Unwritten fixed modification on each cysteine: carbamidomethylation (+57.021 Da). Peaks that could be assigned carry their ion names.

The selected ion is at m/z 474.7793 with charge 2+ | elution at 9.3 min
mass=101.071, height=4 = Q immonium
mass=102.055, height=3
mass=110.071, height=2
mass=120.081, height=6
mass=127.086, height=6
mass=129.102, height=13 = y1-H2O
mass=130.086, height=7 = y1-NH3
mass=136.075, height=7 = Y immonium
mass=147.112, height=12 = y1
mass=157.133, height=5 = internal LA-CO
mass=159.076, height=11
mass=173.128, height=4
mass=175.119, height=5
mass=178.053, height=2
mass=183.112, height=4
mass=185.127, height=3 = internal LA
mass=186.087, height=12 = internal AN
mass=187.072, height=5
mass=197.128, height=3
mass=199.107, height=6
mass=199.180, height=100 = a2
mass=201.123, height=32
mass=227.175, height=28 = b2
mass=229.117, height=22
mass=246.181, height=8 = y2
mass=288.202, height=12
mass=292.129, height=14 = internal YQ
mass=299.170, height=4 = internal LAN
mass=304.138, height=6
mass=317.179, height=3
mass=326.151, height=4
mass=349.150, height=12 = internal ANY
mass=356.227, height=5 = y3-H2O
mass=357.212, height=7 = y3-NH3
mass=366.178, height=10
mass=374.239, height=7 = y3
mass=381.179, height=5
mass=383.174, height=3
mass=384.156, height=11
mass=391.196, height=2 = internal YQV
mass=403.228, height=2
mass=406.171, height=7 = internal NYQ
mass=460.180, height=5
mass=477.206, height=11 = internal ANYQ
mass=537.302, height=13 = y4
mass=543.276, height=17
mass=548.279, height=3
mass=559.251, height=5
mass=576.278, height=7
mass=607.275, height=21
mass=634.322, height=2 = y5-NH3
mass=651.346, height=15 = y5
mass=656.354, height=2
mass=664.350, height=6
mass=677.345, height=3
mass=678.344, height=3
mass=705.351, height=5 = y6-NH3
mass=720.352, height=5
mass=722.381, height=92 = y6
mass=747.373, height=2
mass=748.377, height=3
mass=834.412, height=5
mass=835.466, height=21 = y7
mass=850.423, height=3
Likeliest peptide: LLANYQVK (99%)
Mods: none; Molecular formula: C44H73N11O12; Mass error: +0.0 ppm; Matched intensity: 62%; Backbone bonds with an ion: 7 of 7; Organism: Dictyostelium discoideum; Observed mass: 947.544 Da

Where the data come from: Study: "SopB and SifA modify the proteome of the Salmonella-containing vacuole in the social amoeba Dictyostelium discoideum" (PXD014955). Organisms in this study: Dictyostelium discoideum and Salmonella enterica subsp. enterica serovar Typhimurium str. 14028S. Conditions of this sample: fraction: gel slice 2. For digestion, trypsin was used. Instrument and fragmentation method: Q Exactive, HCD.